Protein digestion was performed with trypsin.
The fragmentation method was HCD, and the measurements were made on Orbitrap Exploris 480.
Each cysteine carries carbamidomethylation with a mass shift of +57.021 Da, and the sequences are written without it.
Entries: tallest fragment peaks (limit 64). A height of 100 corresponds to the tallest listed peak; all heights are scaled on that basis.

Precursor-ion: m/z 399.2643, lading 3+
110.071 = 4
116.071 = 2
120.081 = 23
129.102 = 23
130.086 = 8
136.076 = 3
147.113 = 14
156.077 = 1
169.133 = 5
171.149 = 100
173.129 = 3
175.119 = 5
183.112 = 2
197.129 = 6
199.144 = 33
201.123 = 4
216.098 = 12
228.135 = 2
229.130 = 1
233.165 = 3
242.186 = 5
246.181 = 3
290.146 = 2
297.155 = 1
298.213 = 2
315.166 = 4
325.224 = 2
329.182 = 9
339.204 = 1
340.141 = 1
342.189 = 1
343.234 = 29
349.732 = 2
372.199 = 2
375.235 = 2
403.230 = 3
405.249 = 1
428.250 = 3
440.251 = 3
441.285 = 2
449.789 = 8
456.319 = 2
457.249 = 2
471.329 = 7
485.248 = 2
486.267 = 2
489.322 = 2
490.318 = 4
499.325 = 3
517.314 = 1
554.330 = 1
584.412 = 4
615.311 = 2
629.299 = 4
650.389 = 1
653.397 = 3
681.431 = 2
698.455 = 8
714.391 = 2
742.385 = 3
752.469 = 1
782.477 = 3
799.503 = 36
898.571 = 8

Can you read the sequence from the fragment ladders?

Charge 3+ and m/z 399.2643 put the neutral mass of the precursor at 1194.771 Da.

y series | from C-terminus | start H2O + H+ (19.018):
y1 147.113: +128.095 = K
y2 246.181: +99.068 = V
y3 343.234: +97.053 = P
y4 471.329: +128.095 = K
y5 584.412: +113.083 = L/I
y6 698.455: +114.043 = N
y7 799.503: +101.048 = T
y8 898.571: +99.068 = V
Between the last y ion and the whole peptide (MH+): 297.21 = an unresolved gap

We read the b series from the N-terminus, starting from a proton (1.007):
b2 199.144: +198.137 = possibly V + V
b3 298.213: +99.069 = V

Result: [198.137]VVTNLKPVK, incomplete where a mass is shown. Any L could be I.

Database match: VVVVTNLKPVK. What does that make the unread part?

The gap of 198.137 is VV, calculated 198.137.
Its calculated mass is 1194.770 Da, and the precursor gives 1194.771.

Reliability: 0.99
Labelled peaks: 147.113 = y_1 | 246.181 = y_2 | 343.234 = y_3 | 471.329 = y_4 | 584.412 = y_5 | 698.455 = y_6 | 349.732 = y_6²⁺ | 799.503 = y_7 | 898.571 = y_8 | 449.789 = y_8²⁺ | 499.325 = y_9²⁺ | 199.144 = b_2 | 298.213 = b_3 | 129.102 = y_1-H2O | 130.086 = y_1-NH3 | 325.224 = y_3-H2O | 681.431 = y_6-NH3 | 782.477 = y_7-NH3 | 490.318 = y_9-H2O²⁺ | 171.149 = a_2 | 169.133 = int. PV-CO | 173.129 = int. VT-CO | 183.112 = int. VT-H2O | 197.129 = int. PV | 201.123 = int. VT | 216.098 = int. TN | 228.135 = int. NL | 242.186 = int. LK | 297.155 = int. VTN-H2O | 315.166 = int. VTN | 329.182 = int. TNL | 428.250 = int. VTNL